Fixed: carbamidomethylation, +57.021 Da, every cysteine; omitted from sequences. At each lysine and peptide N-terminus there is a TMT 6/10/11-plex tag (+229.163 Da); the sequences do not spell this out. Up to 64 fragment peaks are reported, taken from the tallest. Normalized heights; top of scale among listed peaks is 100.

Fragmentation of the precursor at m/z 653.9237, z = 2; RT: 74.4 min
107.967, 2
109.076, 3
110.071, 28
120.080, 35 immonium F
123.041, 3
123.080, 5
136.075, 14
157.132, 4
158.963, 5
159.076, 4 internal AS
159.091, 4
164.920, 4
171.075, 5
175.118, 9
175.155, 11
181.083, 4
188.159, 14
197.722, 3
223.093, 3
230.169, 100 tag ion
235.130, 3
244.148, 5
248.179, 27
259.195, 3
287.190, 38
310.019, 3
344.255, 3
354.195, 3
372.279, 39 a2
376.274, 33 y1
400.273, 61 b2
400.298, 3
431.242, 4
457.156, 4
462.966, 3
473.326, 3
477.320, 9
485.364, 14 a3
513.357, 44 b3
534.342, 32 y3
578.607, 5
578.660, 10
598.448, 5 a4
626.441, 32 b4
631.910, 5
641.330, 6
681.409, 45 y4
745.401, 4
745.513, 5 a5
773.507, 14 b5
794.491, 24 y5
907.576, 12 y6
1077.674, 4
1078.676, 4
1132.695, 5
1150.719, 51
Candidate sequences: {"IGILFASK": "75%", "GIILFASK": "15%"}

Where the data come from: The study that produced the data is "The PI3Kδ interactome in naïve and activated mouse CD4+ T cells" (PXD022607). The origin of the sample is Mus musculus. The protease used was trypsin. The fragmentation method was HCD, and the measurements were made on Q Exactive Plus.